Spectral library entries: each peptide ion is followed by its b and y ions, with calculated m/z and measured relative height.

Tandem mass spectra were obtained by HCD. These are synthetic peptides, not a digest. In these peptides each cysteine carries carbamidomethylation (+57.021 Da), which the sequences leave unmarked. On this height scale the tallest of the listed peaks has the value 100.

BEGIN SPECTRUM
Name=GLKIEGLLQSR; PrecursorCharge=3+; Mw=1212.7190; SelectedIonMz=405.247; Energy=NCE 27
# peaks
171.113:3 [b2]
175.119:8 [y1]
195.608:2 [y3++]
252.150:12 [y4++]
262.151:25 [y2]
299.208:2 [b3]
356.224:2 [b7++]
390.210:100 [y3]
412.292:5 [b4]
503.294:67 [y4]
522.314:8 [y9++]
541.334:19 [b5]
598.356:37 [b6]
616.378:2 [y5]
673.399:5 [y6]
711.440:36 [b7]
802.442:3 [y7]
824.524:2 [b8]
END SPECTRUM

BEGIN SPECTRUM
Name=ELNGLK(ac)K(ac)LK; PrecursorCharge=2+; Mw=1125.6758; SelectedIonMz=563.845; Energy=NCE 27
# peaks
147.113:41 [y1]
243.134:22 [b2]
260.197:26 [y2]
357.177:2 [b3]
385.760:8 [y6++]
414.198:3 [b4]
430.302:42 [y3]
442.782:46 [y7++]
499.324:2 [y8++]
527.282:4 [b5]
600.408:100 [y4]
713.492:17 [y5]
770.513:65 [y6]
884.556:75 [y7]
980.578:10 [b8]
END SPECTRUM

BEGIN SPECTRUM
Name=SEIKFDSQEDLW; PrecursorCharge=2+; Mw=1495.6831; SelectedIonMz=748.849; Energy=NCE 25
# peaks
205.097:100 [y1]
217.082:30 [b2]
318.181:31 [y2]
330.166:12 [b3]
433.208:4 [y3]
458.261:4 [b4]
468.227:4 [b8++]
532.748:9 [b9++]
562.251:4 [y4]
590.262:76 [b10++]
605.329:8 [b5]
640.812:3 [y10++]
646.804:12 [b11++]
690.309:2 [y5]
720.356:20 [b6]
777.341:2 [y6]
807.388:7 [b7]
935.447:17 [b8]
1039.437:3 [y8]
1064.490:14 [b9]
1167.532:9 [y9]
1179.516:100 [b10]
1280.616:6 [y10]
1292.600:77 [b11]
END SPECTRUM

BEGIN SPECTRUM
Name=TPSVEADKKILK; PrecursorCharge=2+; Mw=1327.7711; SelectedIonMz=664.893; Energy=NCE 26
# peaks
147.113:39 [y1]
199.108:32 [b2]
260.197:40 [y2]
286.140:19 [b3]
373.281:16 [y3]
385.208:25 [b4]
501.376:13 [y4]
514.251:16 [b5]
522.327:12 [y9++]
535.298:13 [b10++]
565.843:84 [y10++]
585.288:8 [b6]
591.840:60 [b11++]
614.369:100 [y11++]
629.471:28 [y5]
700.315:25 [b7]
815.535:26 [y7]
828.410:10 [b8]
944.578:53 [y8]
956.505:11 [b9]
1043.646:19 [y9]
1069.589:21 [b10]
1130.678:43 [y10]
1182.673:24 [b11]
END SPECTRUM

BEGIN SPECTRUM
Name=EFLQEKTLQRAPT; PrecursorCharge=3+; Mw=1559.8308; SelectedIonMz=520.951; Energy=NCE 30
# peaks
120.066:53 [y1]
217.118:26 [y2]
277.118:18 [b2]
288.155:4 [y3]
343.203:3 [y6++]
444.257:18 [y4]
457.775:26 [y8++]
522.296:67 [y9++]
572.315:62 [y5]
586.325:85 [y10++]
642.867:100 [y11++]
716.401:12 [y12++]
786.447:26 [y7]
914.542:5 [y8]
1043.584:5 [y9]
END SPECTRUM

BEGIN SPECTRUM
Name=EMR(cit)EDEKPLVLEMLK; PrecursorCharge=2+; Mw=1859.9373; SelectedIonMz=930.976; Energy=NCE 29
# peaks
147.113:19 [y1]
260.197:22 [y2]
261.090:7 [b2]
391.237:19 [y3]
418.175:6 [b3]
520.280:18 [y4]
633.364:26 [y5]
657.870:4 [y11++]
722.392:36 [y12++]
732.432:12 [y6]
735.861:8 [b12++]
800.934:14 [y13++]
866.455:7 [y14++]
942.569:100 [y8]
1070.664:29 [y9]
1199.707:31 [y10]
1314.734:29 [y11]
1341.672:7 [b11]
1443.776:52 [y12]
END SPECTRUM

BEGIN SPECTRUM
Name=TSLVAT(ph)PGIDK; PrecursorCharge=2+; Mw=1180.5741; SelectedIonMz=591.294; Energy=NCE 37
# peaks
147.113:25 [y1]
189.087:29 [b2]
262.140:12 [y2]
302.171:10 [b3]
375.224:5 [y3]
529.298:100 [y5]
781.349:14 [y7]
880.418:12 [y8]
993.502:5 [y9]
END SPECTRUM

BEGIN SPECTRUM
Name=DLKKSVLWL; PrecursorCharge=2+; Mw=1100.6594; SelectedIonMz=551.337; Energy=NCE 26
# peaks
132.102:18 [y1]
229.118:24 [b2]
318.181:84 [y2]
357.213:3 [b3]
392.750:4 [b7++]
431.265:7 [y3]
437.281:23 [y7++]
485.308:7 [b4]
485.790:100 [b8++]
493.823:75 [y8++]
572.340:4 [b5]
617.366:1 [y5]
671.409:16 [b6]
745.461:14 [y6]
784.493:72 [b7]
873.556:19 [y7]
970.572:14 [b8]
END SPECTRUM

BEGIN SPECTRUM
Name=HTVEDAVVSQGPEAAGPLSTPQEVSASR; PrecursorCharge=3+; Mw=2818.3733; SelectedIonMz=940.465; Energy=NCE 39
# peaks
175.119:42 [y1]
239.114:38 [b2]
262.151:5 [y2]
333.188:8 [y3]
338.182:18 [b3]
420.220:31 [y4]
437.225:9 [y8++]
467.225:8 [b4]
519.289:26 [y5]
582.252:22 [b5]
648.331:15 [y6]
653.289:57 [b6]
752.357:73 [b7]
776.390:8 [y7]
851.426:42 [b8]
873.442:92 [y8]
938.458:8 [b9]
941.469:8 [y19++]
974.490:23 [y9]
1061.522:46 [y10]
1066.516:7 [b10]
1123.538:14 [b11]
1174.606:8 [y11]
1271.659:43 [y12]
1328.680:100 [y13]
1399.718:19 [y14]
1470.755:5 [y15]
1491.707:8 [b15]
END SPECTRUM

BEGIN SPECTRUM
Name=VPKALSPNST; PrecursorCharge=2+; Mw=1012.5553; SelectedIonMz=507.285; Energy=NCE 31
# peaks
120.066:54 [y1]
197.128:40 [b2]
207.098:77 [y2]
325.223:23 [b3]
347.218:14 [b7++]
396.261:28 [b4]
404.240:16 [b8++]
418.193:48 [y4]
447.756:22 [b9++]
457.751:59 [y9++]
505.225:60 [y5]
509.345:54 [b5]
596.377:100 [b6]
807.472:86 [b8]
817.441:31 [y8]
894.504:17 [b9]
914.494:74 [y9]
END SPECTRUM

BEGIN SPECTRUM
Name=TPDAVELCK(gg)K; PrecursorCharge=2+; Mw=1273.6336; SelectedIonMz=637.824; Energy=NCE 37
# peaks
147.113:11 [y1]
199.108:25 [b2]
314.135:59 [b3]
385.172:51 [b4]
389.251:64 [y2]
484.240:12 [b5]
549.281:73 [y3]
587.300:25 [y9++]
613.283:8 [b6]
662.365:64 [y4]
726.367:3 [b7]
791.408:100 [y5]
890.476:55 [y6]
961.514:47 [y7]
1076.541:64 [y8]
1173.593:7 [y9]
END SPECTRUM

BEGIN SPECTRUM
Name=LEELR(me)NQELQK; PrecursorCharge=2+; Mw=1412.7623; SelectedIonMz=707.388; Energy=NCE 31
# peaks
147.113:38 [y1]
243.134:24 [b2]
275.171:29 [y2]
372.177:9 [b3]
388.255:23 [y3]
449.243:9 [b7++]
465.262:1 [y7++]
513.764:32 [b8++]
517.298:5 [y4]
521.804:22 [y8++]
570.306:9 [b9++]
586.325:26 [y9++]
634.336:8 [b10++]
645.357:1 [y5]
650.846:11 [y10++]
759.400:6 [y6]
769.420:8 [b6]
897.479:21 [b7]
929.516:4 [y7]
1026.521:100 [b8]
1042.600:6 [y8]
1139.605:94 [b9]
1171.643:8 [y9]
1267.664:56 [b10]
END SPECTRUM

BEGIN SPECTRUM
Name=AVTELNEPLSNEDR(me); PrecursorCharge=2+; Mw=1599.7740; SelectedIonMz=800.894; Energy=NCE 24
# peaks
171.113:6 [b2]
189.135:2 [y1]
272.160:6 [b3]
304.162:3 [y2]
401.203:14 [b4]
422.712:1 [y7++]
433.204:2 [y3]
514.287:14 [b5]
547.247:4 [y4]
600.796:5 [y10++]
628.330:7 [b6]
634.279:10 [y5]
665.318:4 [y11++]
715.842:20 [y12++]
747.363:3 [y6]
757.373:26 [b7]
765.376:1 [y13++]
844.416:100 [y7]
967.509:2 [b9]
973.458:25 [y8]
1087.501:51 [y9]
1200.585:17 [y10]
1329.628:4 [y11]
1430.676:4 [y12]
END SPECTRUM

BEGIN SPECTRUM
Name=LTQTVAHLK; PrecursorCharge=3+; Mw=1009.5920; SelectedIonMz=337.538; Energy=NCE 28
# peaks
147.113:24 [y1]
199.132:3 [y3++]
215.139:16 [b2]
234.650:4 [y4++]
260.197:35 [y2]
284.184:7 [y5++]
334.708:5 [y6++]
397.256:45 [y3]
398.737:3 [y7++]
444.245:3 [b4]
449.261:5 [y8++]
468.293:83 [y4]
567.361:42 [y5]
668.409:100 [y6]
751.410:1 [b7]
796.468:3 [y7]
END SPECTRUM